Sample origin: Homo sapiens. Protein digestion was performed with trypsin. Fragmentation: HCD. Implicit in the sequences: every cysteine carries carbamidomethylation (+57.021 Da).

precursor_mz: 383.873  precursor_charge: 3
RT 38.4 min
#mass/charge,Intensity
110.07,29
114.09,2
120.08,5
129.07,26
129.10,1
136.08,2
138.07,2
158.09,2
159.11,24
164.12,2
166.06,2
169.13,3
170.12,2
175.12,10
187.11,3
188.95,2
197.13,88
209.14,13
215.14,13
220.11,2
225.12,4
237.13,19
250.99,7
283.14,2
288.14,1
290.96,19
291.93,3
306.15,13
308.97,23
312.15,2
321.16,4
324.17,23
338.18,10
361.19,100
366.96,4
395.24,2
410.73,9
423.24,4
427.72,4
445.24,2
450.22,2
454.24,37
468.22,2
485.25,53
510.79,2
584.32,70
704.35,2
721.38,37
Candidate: EISVHVFYR
Reliability: secure
Competing matches: none
Modified residues: none | Calculated mass: 1148.5978 Da | Intensity explained: 71% | Protein match: Peroxisome proliferator-activated receptor delta (PPARD, Q03181) | Measured neutral mass: 1148.597 Da | Order not shown by the fragments: none
Explained peaks:
mz,ion
110.07,immonium H
120.08,immonium F
136.08,immonium Y
158.09,y1-NH3
159.11,int. SV-CO
175.12,y1
187.11,int. SV
209.14,int. VH-CO
215.14,a2
225.12,b2-H2O
237.13,int. VH
306.15,int. SVH-H2O
312.15,b3-H2O
321.16,y2-NH3
324.17,int. SVH
338.18,y2
361.19,y5++
410.73,y6++
423.24,int. SVHV
445.24,y7-H2O++
454.24,y7++
468.22,y3-NH3
485.25,y3
510.79,y8++
584.32,y4
704.35,y5-NH3
721.38,y5